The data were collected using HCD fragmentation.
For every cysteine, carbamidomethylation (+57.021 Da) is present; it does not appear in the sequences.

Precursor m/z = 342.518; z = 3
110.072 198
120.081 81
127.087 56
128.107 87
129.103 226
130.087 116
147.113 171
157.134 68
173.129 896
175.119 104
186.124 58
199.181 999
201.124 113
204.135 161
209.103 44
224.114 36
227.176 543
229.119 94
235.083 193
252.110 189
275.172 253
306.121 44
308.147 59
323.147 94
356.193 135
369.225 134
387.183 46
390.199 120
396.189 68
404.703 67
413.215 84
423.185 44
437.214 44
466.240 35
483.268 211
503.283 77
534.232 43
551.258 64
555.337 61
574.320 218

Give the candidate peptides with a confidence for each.
SINHALDAGK
ID confidence: high

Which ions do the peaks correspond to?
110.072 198 immonium H
120.081 81 ?
127.087 56 ?
128.107 87 ?
129.103 226 y1-H2O
130.087 116 y1-NH3
147.113 171 y1
157.134 68 ?
173.129 896 a2
175.119 104 ?
186.124 58 y2-H2O
199.181 999 ?
201.124 113 b2
204.135 161 y2
209.103 44 int(HA)
224.114 36 int(NH-CO)
227.176 543 ?
229.119 94 int(LD)
235.083 193 ?
252.110 189 int(NH)
275.172 253 y3
306.121 44 ?
308.147 59 ?
323.147 94 int(NHA)
356.193 135 y7++
369.225 134 ?
387.183 46 ?
390.199 120 y4
396.189 68 ?
404.703 67 y8-NH3++
413.215 84 y8++
423.185 44 ?
437.214 44 int(HALD)
466.240 35 ?
483.268 211 ?
503.283 77 y5
534.232 43 ?
551.258 64 ?
555.337 61 ?
574.320 218 y6

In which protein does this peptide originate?
Plakophilin-3 (PKP3, Q9Y446), residues 509 to 518.

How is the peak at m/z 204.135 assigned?
The peak at m/z 204.135 belongs to y2, i.e. the last 2 residues (GK), charge 1+.